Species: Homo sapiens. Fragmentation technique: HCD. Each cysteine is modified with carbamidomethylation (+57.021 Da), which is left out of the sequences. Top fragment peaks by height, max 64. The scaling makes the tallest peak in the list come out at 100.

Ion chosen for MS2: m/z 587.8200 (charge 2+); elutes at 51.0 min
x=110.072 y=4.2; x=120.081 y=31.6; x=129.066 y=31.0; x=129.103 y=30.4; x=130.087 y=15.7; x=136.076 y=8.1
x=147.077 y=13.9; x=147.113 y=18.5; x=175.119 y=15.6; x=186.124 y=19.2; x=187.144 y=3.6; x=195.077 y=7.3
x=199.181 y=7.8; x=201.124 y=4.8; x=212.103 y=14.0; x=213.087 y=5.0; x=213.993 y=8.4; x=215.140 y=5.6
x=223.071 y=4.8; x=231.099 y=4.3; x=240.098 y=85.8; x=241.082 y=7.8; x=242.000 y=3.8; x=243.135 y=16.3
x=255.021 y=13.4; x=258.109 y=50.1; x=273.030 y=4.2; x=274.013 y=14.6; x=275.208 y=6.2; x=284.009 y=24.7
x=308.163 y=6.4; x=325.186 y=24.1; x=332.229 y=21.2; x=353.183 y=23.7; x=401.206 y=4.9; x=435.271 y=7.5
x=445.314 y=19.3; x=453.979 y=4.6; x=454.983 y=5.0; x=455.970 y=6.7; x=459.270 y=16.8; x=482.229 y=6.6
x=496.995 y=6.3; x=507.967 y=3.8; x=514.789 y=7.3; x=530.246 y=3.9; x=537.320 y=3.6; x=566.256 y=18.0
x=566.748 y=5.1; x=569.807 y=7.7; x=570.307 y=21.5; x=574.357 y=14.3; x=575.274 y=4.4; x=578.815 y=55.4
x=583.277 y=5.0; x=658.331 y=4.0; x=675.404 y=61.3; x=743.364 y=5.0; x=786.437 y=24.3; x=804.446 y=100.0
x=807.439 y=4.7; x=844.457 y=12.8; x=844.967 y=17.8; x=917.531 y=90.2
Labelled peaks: y(1) (147.113); y(2) (275.208); y(3) (332.229); y(4) (445.314); y(5) (574.357); y(6) (675.404); y(7) (804.446); y(8) (917.531); y(8)++ (459.270); b(2) (258.109); y(1)-H2O (129.103); y(1)-NH3 (130.087); y(7)-H2O (786.437); y(9)-NH3++ (514.789); b(2)-H2O (240.098); b(2)-NH3 (241.082); b(3)-H2O (353.183); b(4)-H2O (482.229); b(5)-H2O (583.277); prec-H2O++ (578.815); int. GK (186.124); int. ET-H2O (213.087); int. IE-CO (215.140); int. ET (231.099); int. IE (243.135); int. TELG (401.206)
Best hit: EQIETELGKK
Confidence: confident, 99%
Competing matches: none
PTMs: none; Formula: C50H87N13O19; Calculated mass: 1173.6241 Da; Bond coverage: 8 of 9; Protein: Coiled-coil domain-containing protein 22 (CCDC22, O60826); Taxon: Homo sapiens; Neutral mass: 1173.625 Da; Residues the ladder does not order: E1-Q2